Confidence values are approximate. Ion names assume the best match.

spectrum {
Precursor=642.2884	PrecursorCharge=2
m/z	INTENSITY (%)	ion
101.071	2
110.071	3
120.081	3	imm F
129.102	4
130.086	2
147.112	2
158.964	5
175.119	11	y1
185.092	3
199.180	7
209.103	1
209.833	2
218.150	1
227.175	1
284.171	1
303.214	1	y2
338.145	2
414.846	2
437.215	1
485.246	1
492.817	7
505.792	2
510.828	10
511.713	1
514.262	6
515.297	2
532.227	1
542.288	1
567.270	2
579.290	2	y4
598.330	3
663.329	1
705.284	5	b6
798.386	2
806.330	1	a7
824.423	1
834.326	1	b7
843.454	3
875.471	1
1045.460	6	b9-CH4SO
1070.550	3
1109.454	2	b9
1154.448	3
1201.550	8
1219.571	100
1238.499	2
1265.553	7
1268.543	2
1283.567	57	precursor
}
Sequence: FGSYLDEM[+15.9949]KR + a sodium ion in place of a proton (+21.982 Da) (site open) [0.30]
Observed mass: 1282.562 Da

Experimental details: The sample analysed here came from Nitrososphaera viennensis EN76. Digestion: trypsin. MS instrument: Q Exactive HF. Charge deconvolution was applied to those fragments whose charge was readable.